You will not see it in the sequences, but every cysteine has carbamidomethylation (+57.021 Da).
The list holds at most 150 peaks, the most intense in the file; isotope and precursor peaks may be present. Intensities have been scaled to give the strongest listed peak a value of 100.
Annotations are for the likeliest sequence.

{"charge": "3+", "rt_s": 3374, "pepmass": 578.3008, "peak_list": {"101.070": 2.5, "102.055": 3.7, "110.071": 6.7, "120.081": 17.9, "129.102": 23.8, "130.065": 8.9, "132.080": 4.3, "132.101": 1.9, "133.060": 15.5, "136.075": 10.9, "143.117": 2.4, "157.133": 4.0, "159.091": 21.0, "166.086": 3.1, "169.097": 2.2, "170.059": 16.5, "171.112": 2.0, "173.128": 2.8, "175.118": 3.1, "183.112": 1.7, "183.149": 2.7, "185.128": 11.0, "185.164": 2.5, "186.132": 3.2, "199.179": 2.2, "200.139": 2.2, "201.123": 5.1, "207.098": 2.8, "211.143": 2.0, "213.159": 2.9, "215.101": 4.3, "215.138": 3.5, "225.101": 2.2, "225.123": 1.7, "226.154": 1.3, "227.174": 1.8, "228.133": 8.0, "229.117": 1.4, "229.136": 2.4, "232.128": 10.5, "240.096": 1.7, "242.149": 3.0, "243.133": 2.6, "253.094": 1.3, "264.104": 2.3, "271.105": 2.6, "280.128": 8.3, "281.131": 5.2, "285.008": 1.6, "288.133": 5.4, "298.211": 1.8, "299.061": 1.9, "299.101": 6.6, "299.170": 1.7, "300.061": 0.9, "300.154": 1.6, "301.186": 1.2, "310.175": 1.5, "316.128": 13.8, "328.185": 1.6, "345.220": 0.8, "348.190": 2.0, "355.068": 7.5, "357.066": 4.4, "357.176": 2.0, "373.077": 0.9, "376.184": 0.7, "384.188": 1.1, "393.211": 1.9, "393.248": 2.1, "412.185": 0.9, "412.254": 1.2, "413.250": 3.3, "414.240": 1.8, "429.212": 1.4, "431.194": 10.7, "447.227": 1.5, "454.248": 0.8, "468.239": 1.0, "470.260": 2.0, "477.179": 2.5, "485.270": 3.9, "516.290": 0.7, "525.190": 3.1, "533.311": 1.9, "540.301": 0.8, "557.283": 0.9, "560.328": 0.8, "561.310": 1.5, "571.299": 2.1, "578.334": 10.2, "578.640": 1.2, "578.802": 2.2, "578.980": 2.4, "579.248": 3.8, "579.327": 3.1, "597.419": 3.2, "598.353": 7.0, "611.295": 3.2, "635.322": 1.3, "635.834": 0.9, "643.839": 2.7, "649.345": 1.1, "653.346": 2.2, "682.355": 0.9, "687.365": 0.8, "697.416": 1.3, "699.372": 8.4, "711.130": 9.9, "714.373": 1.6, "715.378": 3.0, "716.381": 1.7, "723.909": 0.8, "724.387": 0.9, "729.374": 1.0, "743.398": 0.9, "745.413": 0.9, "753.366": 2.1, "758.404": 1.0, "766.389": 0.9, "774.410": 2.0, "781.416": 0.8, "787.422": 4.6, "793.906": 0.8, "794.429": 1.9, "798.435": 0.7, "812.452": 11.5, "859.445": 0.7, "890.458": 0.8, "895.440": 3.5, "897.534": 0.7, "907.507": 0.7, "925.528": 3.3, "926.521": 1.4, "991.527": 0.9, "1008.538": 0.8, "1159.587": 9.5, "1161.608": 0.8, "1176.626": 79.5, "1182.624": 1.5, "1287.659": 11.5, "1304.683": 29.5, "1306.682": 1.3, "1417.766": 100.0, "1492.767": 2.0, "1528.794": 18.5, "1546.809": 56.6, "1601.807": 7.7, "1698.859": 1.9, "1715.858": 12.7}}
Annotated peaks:
y1 +R 175.12
y3 +LG 345.22
y7²⁺ 454.25
y8 +T 1008.54
y10 +PA 1176.63
y11 +Q 1304.68
y12 +I 1417.77
y13 +E 1546.81
b2 +WE 316.13
b3 +I 429.21
y6-NH3 743.40
y7-NH3 890.46
y11-NH3 1287.66
y11-H2O²⁺ 643.84
y13-H2O 1528.79
a2 288.13
LG-CO internal 143.12
PA internal 169.10
LG internal 171.11
VL-CO internal 185.16
VL internal 213.16
EI-CO internal 215.14
EI-H2O internal 225.12
IQ internal 242.15
EI internal 243.13
imm. Q 101.07
imm. E 102.06
imm. F 120.08
imm. W 159.09
Sequence: WEIQPATFRCVLGR, probability 90%
Mods: only the fixed ones | Formula: C78H121N23O20S | Theoretical neutral mass: 1731.8879 Da | Share of listed intensity explained: 49% | Backbone bonds with an ion: 8 of 13 | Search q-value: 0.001 | Precursor neutral mass: 1731.881 Da | Order taken from the database: P5-A6, F8-V11, L12-G13

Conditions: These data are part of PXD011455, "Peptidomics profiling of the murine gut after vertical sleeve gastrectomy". The sample material stems from Mus musculus. Sample conditions: extract: 80% acetonitrile supernatant, HLB solid phase extraction, reduced and alkylated peptides. Digestion enzyme: none used. Instrument = Q Exactive.